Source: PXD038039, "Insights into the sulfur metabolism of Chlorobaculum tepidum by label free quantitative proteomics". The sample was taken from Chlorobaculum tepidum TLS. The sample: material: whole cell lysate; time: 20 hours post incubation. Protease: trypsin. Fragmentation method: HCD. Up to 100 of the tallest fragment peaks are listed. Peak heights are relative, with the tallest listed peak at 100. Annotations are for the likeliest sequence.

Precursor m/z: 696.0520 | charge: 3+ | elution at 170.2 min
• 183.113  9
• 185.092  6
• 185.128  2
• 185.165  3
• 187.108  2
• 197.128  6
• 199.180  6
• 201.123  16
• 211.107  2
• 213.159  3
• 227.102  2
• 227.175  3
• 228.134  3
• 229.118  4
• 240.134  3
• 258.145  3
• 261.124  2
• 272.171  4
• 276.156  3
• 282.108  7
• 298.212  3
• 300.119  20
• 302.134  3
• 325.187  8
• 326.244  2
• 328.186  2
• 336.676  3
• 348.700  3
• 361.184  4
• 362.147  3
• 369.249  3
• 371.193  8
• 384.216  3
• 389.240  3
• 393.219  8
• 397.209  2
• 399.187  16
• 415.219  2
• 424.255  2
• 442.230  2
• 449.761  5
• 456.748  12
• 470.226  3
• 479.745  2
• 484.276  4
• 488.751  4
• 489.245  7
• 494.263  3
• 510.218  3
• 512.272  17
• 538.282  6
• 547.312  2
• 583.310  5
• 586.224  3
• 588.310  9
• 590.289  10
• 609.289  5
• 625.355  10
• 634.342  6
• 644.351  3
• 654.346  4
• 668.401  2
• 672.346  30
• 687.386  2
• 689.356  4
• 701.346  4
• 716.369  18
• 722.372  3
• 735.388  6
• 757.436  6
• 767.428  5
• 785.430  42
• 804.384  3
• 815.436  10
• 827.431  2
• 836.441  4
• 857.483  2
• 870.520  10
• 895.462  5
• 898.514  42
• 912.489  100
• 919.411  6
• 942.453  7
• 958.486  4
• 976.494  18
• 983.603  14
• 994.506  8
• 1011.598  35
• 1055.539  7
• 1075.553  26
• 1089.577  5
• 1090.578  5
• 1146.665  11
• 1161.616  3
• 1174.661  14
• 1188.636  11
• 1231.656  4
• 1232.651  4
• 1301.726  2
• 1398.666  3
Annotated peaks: 361.18 = y3, 489.25 = y4, 588.31 = y5, 716.37 = y6, 815.44 = y7, 912.49 = y8, 456.75 = y8++, 1075.55 = y9, 538.28 = y9++, 1188.64 = y10, 1301.73 = y11, 672.35 = b6, 336.68 = b6++, 785.43 = b7, 393.22 = b7++, 898.51 = b8, 449.76 = b8++, 1011.60 = b9, 1174.66 = b10, 895.46 = y8-NH3, 384.22 = b7-H2O++, 644.35 = a6, 757.44 = a7, 870.52 = a8, 983.60 = a9, 1146.67 = a10, 197.13 = int PV, 199.18 = int LL-CO, 227.18 = int LL, 228.13 = int VQ, 240.13 = int PAA, 261.12 = int YP, 325.19 = int PVQ, 424.26 = int PVQV
Sequence: RFPAAELLLYPVQVQGER (confidence 99%)
PTMs: none | Calculated monoisotopic mass: 2085.1371 Da | Precursor error: -1.4 ppm | Bonds covered: 10 of 17 | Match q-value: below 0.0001 | Precursor neutral mass: 2085.134 Da | Stretches of unproven order: R1-E6, G16-R18
Probably co-isolated: KGNADLLDDLIDDVGADATR, 3+, precursor 696.35. Ions: 590.29 = y6, 689.36 = y7, 804.38 = y8, 827.43 = b8, 919.41 = y9, 942.45 = b9, 1055.54 = b10, 1398.67 = b13